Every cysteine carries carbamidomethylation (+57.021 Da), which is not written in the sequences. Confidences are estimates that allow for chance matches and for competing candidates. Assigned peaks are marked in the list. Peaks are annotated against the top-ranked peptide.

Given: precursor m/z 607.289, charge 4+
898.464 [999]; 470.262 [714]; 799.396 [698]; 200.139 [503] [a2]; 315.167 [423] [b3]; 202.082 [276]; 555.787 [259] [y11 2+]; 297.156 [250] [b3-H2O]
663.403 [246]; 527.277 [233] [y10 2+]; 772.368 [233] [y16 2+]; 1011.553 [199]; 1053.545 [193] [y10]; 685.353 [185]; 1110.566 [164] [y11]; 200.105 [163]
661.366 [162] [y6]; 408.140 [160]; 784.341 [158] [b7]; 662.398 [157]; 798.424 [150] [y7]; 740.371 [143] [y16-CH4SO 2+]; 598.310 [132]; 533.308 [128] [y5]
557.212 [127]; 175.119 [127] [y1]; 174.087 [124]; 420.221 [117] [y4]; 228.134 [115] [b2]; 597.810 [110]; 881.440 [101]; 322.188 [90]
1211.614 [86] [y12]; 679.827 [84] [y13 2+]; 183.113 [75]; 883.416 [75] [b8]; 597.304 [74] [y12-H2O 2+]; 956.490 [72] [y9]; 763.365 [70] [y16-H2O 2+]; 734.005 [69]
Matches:
  NISM[Oxidation]HNAVGGAM[Oxidation]TGPGTHQLSSAR	99%
PTMs: oxidation on M4 and oxidation on M12; Calculated monoisotopic mass: 2425.1227 Da; Explained intensity: 45%; Cleavages seen: 14 of 23; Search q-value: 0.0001; Protein match: Cyclic AMP-responsive element-binding protein 5 (CREB5, Q02930); Position in protein: 98-121; Neutral mass: 2425.127 Da

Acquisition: Taxon: Homo sapiens. The sample: material: anti-Flag immunoprecipitate from whole-cell lysate; extract: Flag affinity pull-down, SDS-PAGE gel bands. Proteins were digested with trypsin. Acquisition details: instrument Q Exactive HF, fragmentation HCD.